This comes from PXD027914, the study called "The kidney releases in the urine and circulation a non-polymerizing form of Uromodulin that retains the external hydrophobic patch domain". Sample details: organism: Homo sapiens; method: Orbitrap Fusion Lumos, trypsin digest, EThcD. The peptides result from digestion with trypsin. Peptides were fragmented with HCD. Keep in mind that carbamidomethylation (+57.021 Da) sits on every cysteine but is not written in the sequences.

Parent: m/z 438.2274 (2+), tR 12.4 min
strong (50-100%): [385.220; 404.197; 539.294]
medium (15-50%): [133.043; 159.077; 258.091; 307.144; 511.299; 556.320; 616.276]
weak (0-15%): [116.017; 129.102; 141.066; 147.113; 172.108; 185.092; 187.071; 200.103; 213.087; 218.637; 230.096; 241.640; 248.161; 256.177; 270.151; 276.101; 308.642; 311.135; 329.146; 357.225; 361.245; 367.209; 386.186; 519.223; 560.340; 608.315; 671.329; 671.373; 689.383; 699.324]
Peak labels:
y1	147.113
y2	248.161
y3	361.245
y5	560.340
y6	689.383
b2	187.071
y1-H2O	129.102
y6-H2O	671.373
a2	159.077
Peptide: DAEAQITK (almost certain)
Modified residues: none
Explained intensity: 16%
Bonds covered: 5 of 7
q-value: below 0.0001
Precursor neutral mass: 874.440 Da